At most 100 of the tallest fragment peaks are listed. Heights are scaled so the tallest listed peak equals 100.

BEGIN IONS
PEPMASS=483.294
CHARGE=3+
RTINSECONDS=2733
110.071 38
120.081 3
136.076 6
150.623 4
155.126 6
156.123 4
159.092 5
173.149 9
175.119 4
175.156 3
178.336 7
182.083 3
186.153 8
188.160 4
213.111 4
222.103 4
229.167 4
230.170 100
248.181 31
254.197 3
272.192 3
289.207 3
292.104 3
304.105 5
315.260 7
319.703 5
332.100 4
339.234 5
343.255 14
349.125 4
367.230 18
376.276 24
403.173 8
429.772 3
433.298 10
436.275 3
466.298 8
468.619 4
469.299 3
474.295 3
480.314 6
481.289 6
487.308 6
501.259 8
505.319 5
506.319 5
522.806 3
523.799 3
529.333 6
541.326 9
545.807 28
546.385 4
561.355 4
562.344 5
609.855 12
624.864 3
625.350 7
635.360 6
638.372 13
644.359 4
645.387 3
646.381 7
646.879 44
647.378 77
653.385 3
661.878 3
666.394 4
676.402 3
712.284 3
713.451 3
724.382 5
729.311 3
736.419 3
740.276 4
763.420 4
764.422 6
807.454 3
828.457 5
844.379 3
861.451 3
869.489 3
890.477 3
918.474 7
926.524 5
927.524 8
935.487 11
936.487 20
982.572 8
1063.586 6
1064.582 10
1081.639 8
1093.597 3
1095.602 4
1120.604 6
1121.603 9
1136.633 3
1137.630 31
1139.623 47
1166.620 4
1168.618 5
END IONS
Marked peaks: -
Best hit: none found
Neutral mass: 1446.860 Da

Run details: In terms of species, the sample is from Homo sapiens. Recorded for this sample: material: lower extremity artery. Enzyme used for proteolysis: trypsin. Fragmentation was carried out by HCD, with TripleTOF 5600 as the instrument.